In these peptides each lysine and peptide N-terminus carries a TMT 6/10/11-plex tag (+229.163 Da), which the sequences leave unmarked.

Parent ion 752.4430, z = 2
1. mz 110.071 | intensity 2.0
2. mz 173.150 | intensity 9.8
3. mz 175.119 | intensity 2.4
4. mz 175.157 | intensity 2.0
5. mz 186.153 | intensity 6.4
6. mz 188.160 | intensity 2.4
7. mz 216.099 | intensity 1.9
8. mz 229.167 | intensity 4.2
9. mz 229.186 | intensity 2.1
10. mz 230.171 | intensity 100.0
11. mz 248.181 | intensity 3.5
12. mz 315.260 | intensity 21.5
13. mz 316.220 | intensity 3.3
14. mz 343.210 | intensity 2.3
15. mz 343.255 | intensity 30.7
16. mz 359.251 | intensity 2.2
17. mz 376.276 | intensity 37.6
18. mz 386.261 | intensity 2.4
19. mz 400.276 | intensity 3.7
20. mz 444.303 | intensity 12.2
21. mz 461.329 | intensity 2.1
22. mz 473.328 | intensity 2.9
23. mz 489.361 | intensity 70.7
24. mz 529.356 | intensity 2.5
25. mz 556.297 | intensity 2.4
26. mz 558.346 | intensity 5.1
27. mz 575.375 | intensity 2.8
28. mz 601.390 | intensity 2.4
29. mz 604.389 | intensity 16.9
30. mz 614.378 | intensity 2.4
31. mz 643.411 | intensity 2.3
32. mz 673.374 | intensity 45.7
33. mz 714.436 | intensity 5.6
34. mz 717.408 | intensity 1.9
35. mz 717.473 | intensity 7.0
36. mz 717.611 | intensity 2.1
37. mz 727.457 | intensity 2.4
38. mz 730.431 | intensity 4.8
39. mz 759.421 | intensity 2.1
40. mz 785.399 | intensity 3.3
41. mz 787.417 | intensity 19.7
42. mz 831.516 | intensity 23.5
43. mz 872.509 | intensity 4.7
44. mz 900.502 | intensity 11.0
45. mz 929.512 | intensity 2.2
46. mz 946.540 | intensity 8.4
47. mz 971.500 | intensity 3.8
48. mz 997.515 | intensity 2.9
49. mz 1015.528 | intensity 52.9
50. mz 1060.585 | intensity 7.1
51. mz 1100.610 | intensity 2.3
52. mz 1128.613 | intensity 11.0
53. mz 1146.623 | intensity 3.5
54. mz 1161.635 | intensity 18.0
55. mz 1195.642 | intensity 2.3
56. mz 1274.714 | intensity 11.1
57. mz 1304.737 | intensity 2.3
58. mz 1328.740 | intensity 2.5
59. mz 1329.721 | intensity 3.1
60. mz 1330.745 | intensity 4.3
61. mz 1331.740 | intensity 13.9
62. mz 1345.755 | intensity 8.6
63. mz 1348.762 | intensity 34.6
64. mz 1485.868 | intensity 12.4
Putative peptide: LTNDNLDLK, confident
Modifications: only the fixed ones | Monoisotopic mass: 1502.8710 Da | Precursor error: +0.3 ppm | Matched intensity: 73% | Cleavages seen: 8 of 8 | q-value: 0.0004 | Taxon: Canis lupus | Observed mass: 1502.871 Da
Peak annotations:
216.099  TN internal
230.171  cleaved tag
315.260  a(1)
343.255  b(1)
359.251  y(1)-NH3
376.276  y(1)
444.303  b(2)
489.361  y(2)
558.346  b(3)
604.389  y(3)
673.374  b(4)
717.473  y(4)
759.421  a(5)
787.417  b(5)
831.516  y(5)
872.509  a(6)
900.502  b(6)
929.512  y(6)-NH3
946.540  y(6)
997.515  b(7)-H2O
1015.528  b(7)
1060.585  y(7)
1100.610  a(8)
1128.613  b(8)
1161.635  y(8)

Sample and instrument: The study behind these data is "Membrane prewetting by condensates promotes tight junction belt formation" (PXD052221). The sample was sourced from Canis lupus familiaris. Sample conditions: strain: MDCK-II. Proteolytic enzyme: trypsin. Data were collected on Orbitrap Fusion Lumos.